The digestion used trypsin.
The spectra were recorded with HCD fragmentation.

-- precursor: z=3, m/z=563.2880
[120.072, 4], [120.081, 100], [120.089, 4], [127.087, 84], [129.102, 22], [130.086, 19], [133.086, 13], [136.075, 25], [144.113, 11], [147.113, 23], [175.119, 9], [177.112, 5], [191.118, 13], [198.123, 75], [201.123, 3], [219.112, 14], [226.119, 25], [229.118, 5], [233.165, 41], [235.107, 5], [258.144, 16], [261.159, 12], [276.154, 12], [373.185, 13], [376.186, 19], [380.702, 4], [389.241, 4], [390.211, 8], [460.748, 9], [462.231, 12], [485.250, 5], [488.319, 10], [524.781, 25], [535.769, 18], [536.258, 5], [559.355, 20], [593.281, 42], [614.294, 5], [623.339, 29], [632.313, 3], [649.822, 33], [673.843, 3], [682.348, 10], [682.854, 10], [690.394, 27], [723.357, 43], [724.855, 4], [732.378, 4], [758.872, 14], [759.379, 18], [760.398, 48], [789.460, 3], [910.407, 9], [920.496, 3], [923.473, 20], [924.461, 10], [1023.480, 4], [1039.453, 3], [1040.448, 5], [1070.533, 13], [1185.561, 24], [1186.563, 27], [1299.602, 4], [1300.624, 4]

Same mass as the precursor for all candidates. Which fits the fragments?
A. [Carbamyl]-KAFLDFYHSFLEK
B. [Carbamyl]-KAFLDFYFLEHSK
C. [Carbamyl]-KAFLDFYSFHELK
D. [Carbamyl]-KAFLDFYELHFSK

A, namely [Carbamyl]-KAFLDFYHSFLEK.

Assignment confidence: very strong, 99%
Assigned peaks: immonium F at 120.081; y1-H2O at 129.102; y1-NH3 at 130.086; immonium Y at 136.075; a1 at 144.113; y1 at 147.113; int. AF-CO at 191.118; int. LD-CO at 201.123; int. AF at 219.112; b2-NH3 at 226.119; int. LD at 229.118; int. FL-CO at 233.165; int. SF at 235.107; y2-H2O at 258.144; int. FL at 261.159; y2 at 276.154; b3-NH3 at 373.185; int. FLD at 376.186; y6^2+ at 380.702; y3 at 389.241; b3 at 390.211; y7^2+ at 462.231; int. HSFL at 485.250; y8^2+ at 535.769; y9^2+ at 593.281; y5 at 623.339; y10^2+ at 649.822; y11^2+ at 723.357; y12^2+ at 758.872; y12^2+ isotope at 759.379; y6 at 760.398; y7 at 923.473; y8 at 1070.533; y9 at 1185.561; y9 isotope at 1186.563; b10 at 1299.602